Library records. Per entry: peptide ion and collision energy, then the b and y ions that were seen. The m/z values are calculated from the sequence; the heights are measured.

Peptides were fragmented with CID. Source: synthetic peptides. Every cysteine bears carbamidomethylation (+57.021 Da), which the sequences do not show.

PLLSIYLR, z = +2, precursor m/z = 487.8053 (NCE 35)
175.119 ... 2.0 (y1)
211.144 ... 35.0 (b2)
288.203 ... 2.0 (y2)
324.228 ... 17.0 (b3)
382.737 ... 2.0 (y6^2)
411.260 ... 5.0 (b4)
451.266 ... 17.0 (y3)
524.344 ... 3.0 (b5)
564.350 ... 13.0 (y4)
651.382 ... 52.0 (y5)
687.408 ... 1.0 (b6)
764.466 ... 100.0 (y6)
800.492 ... 1.0 (b7)
877.551 ... 10.0 (y7)

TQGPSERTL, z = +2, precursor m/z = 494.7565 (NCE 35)
230.114 ... 32.0 (b2)
233.150 ... 1.0 (y2)
287.135 ... 7.0 (b3)
351.693 ... 2.0 (y6^2)
380.203 ... 5.0 (y7^2)
389.251 ... 4.0 (y3)
429.209 ... 6.0 (b8^2)
444.233 ... 4.0 (y8^2)
471.220 ... 1.0 (b5)
518.293 ... 2.0 (y4)
605.325 ... 1.0 (y5)
702.378 ... 16.0 (y6)
756.363 ... 2.0 (b7)
759.400 ... 100.0 (y7)

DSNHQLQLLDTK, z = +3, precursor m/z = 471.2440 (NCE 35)
147.113 ... 1.0 (y1)
203.066 ... 4.0 (b2)
238.639 ... 1.0 (y4^2)
248.160 ... 46.0 (y2)
295.181 ... 7.0 (y5^2)
317.109 ... 3.0 (b3)
348.159 ... 24.0 (b6^2)
359.211 ... 6.0 (y6^2)
363.187 ... 16.0 (y3)
412.188 ... 100.0 (b7^2)
415.753 ... 3.0 (y7^2)
454.168 ... 8.0 (b4)
476.271 ... 28.0 (y4)
525.272 ... 15.0 (b9^2)
548.311 ... 3.0 (y9^2)
582.786 ... 35.0 (b10^2)
589.356 ... 96.0 (y5)
605.333 ... 32.0 (y10^2)
633.310 ... 3.0 (b11^2)
648.849 ... 2.0 (y11^2)
695.311 ... 16.0 (b6)
717.414 ... 27.0 (y6)
823.369 ... 15.0 (b7)
936.453 ... 3.0 (b8)

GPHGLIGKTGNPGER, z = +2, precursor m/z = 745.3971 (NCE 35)
292.140 ... 4.0 (b3)
349.162 ... 4.0 (b4)
458.236 ... 18.0 (y4)
459.761 ... 3.0 (b10^2)
462.246 ... 18.0 (b5)
571.320 ... 6.0 (y11^2)
572.279 ... 7.0 (y5)
575.330 ... 39.0 (b6)
599.831 ... 7.0 (y12^2)
629.300 ... 18.0 (y6)
632.352 ... 14.0 (b7)
658.341 ... 3.0 (b14^2)
668.360 ... 100.0 (y13^2)
716.886 ... 9.0 (y14^2)
730.348 ... 40.0 (y7)
760.446 ... 10.0 (b8)
858.443 ... 10.0 (y8)
861.494 ... 4.0 (b9)
915.464 ... 79.0 (y9)
918.516 ... 4.0 (b10)
1028.548 ... 33.0 (y10)
1032.558 ... 7.0 (b11)
1129.611 ... 1.0 (b12)
1141.632 ... 8.0 (y11)
1198.654 ... 24.0 (y12)
1315.675 ... 5.0 (b14)
1335.713 ... 3.0 (y13)

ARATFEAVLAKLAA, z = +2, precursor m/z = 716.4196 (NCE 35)
402.271 ... 5.0 (y4)
423.727 ... 3.0 (b8^2)
473.308 ... 4.0 (y5)
480.269 ... 5.0 (b9^2)
515.788 ... 5.0 (b10^2)
547.299 ... 1.0 (b5)
579.835 ... 8.0 (b11^2)
586.392 ... 5.0 (y6)
636.377 ... 100.0 (b12^2)
671.896 ... 69.0 (b13^2)
676.341 ... 7.0 (b6)
680.901 ... 3.0 (y13^2)
685.461 ... 3.0 (y7)
747.378 ... 7.0 (b7)
756.498 ... 1.0 (y8)
846.447 ... 33.0 (b8)
959.531 ... 37.0 (b9)
1030.568 ... 55.0 (b10)
1032.609 ... 2.0 (y10)
1158.663 ... 13.0 (b11)

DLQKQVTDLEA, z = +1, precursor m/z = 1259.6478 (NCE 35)
485.272 ... 4.0 (b4)
613.330 ... 15.0 (b5)
647.325 ... 1.0 (y6)
712.399 ... 23.0 (b6)
775.383 ... 5.0 (y7)
813.446 ... 16.0 (b7)
903.478 ... 12.0 (y8)
928.473 ... 40.0 (b8)
1031.537 ... 3.0 (y9)
1041.557 ... 64.0 (b9)
1144.621 ... 15.0 (y10)
1170.600 ... 100.0 (b10)